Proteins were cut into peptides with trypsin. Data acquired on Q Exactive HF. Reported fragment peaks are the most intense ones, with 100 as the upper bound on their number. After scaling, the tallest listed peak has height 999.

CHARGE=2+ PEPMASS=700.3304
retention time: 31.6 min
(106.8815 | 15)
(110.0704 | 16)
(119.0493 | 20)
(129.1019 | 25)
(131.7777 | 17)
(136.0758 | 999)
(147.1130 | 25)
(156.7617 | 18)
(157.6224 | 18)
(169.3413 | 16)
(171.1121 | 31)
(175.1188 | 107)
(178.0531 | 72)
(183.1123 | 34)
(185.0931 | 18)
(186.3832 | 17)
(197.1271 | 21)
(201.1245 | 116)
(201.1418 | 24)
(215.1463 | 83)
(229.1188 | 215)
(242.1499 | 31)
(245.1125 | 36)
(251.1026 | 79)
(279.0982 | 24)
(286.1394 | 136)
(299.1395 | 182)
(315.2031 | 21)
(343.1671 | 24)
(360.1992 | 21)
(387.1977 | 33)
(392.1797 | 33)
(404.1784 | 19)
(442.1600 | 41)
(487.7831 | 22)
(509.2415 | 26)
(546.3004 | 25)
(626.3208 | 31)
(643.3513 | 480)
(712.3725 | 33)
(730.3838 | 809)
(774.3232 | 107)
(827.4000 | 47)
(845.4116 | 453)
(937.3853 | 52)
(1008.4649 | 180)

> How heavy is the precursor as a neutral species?
The m/z less the proton mass (1.00728), all multiplied by 2, is 1398.646 Da.

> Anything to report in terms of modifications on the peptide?
Modifications to report: none.

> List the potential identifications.
LDYYDSPSVNAR 0.99

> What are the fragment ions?
136.0758 Imm-Y | 730.3838 y7 | 643.3513 y6 | 845.4116 y8 | 229.1188 b2 | 1008.4649 y9 | 201.1245 a2 | 175.1188 y1 | 251.1026 int(DY-CO) | 827.4000 y8-H2O | 442.1600 int(DYY) | 712.3725 y7-H2O | 392.1797 b3 | 626.3208 y6-NH3 | 546.3004 y5 | 279.0982 int(DY) | 360.1992 y3 | 185.0931 int(SP)

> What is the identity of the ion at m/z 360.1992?
The signal at m/z 360.1992 corresponds to y3, namely the last 3 residues (NAR), charge 1+.